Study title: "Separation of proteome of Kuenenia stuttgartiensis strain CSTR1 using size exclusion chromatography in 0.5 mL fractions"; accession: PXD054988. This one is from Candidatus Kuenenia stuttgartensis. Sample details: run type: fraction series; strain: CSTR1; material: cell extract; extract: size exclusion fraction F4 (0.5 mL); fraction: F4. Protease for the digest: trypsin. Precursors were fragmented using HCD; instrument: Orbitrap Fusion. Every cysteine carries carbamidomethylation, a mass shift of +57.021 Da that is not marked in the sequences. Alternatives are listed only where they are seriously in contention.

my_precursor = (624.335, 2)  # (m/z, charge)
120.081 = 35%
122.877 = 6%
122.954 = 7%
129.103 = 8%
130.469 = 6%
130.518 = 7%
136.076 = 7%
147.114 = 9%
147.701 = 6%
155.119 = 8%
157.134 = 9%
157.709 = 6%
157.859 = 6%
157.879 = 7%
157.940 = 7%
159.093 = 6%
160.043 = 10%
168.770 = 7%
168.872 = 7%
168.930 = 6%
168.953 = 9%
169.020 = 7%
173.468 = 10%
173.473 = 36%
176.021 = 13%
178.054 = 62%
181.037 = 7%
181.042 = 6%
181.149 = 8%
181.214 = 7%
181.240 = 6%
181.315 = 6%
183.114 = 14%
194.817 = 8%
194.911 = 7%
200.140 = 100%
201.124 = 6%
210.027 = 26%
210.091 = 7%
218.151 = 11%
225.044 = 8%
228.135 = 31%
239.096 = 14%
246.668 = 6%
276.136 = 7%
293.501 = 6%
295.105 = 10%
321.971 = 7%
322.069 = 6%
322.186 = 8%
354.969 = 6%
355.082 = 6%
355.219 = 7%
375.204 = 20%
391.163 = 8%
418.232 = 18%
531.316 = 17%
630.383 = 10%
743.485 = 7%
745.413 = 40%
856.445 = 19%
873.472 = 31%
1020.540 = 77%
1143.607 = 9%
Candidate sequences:
  NLFQDVIAEAK | confident, 99%
Modified residues: none
Elemental formula: C56H90N14O18
Calculated monoisotopic mass: 1246.6558 Da
Cleavages seen: 8 of 10
Protein: Putative beta-1,4-galactosyltransferase (cpsJ, Q1Q704)
Organism: Kuenenia stuttgartiensis
Residues the ladder does not order: N1-L2, A8-E9
Explained peaks:
120.081 = 35% [Imm-F]
122.877 = 6% [?]
122.954 = 7% [?]
129.103 = 8% [y1-18]
130.469 = 6% [?]
130.518 = 7% [?]
136.076 = 7% [?]
147.114 = 9% [y1]
147.701 = 6% [?]
155.119 = 8% [?]
157.134 = 9% [?]
157.709 = 6% [?]
157.859 = 6% [?]
157.879 = 7% [?]
157.940 = 7% [?]
159.093 = 6% [?]
160.043 = 10% [?]
168.770 = 7% [?]
168.872 = 7% [?]
168.930 = 6% [?]
168.953 = 9% [?]
169.020 = 7% [?]
173.468 = 10% [?]
173.473 = 36% [?]
176.021 = 13% [?]
178.054 = 62% [?]
181.037 = 7% [?]
181.042 = 6% [?]
181.149 = 8% [?]
181.214 = 7% [?]
181.240 = 6% [?]
181.315 = 6% [?]
183.114 = 14% [?]
194.817 = 8% [?]
194.911 = 7% [?]
200.140 = 100% [a2]
201.124 = 6% [y2-17]
210.027 = 26% [?]
210.091 = 7% [?]
218.151 = 11% [y2]
225.044 = 8% [?]
228.135 = 31% [b2]
239.096 = 14% [?]
246.668 = 6% [?]
276.136 = 7% [internal-FQ]
293.501 = 6% [?]
295.105 = 10% [?]
321.971 = 7% [?]
322.069 = 6% [?]
322.186 = 8% [?]
354.969 = 6% [?]
355.082 = 6% [?]
355.219 = 7% [?]
375.204 = 20% [b3]
391.163 = 8% [internal-FQD]
418.232 = 18% [y4]
531.316 = 17% [y5]
630.383 = 10% [y6]
743.485 = 7% [?]
745.413 = 40% [y7]
856.445 = 19% [y8-17]
873.472 = 31% [y8]
1020.540 = 77% [y9]
1143.607 = 9% [?]